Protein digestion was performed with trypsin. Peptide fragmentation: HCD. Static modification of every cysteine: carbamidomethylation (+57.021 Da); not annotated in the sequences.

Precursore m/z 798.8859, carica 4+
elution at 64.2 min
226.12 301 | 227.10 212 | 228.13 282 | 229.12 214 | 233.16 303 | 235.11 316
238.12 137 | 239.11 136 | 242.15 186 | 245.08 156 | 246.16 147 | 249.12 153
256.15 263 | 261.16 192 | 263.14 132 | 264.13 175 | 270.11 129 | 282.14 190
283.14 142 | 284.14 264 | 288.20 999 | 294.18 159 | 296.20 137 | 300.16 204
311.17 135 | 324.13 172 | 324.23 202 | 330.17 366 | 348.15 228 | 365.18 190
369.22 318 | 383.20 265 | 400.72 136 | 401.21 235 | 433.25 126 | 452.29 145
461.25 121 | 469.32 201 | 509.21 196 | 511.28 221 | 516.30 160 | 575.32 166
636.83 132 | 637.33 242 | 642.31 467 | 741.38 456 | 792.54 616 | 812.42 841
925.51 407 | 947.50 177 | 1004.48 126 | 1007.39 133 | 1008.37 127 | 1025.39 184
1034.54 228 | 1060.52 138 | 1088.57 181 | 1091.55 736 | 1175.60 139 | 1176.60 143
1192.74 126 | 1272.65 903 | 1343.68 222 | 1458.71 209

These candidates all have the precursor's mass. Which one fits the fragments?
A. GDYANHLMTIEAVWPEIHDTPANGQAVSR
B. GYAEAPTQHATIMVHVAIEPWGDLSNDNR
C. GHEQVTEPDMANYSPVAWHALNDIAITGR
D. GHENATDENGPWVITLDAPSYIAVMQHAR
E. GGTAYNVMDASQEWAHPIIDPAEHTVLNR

(D)
How many b and y ions match? 0 for A, 0 for B, 1 for C, 15 for D and 0 for E.

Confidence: 99%
Peak annotations: 1272.65 y11, 812.42 y7, 642.31 y5, 741.38 y6, 925.51 y8, 348.15 internal PSY, 1343.68 y12, 511.28 y4, 1458.71 y13, 300.16 internal LDA, 509.21 b5, 1025.39 b10, 1088.57 y9, 324.13 b3, 246.16 y2, 1176.60 y10 isotope, 1175.60 y10, 1007.39 b10-H2O, 636.83 y11 2+, 1008.37 b10-NH3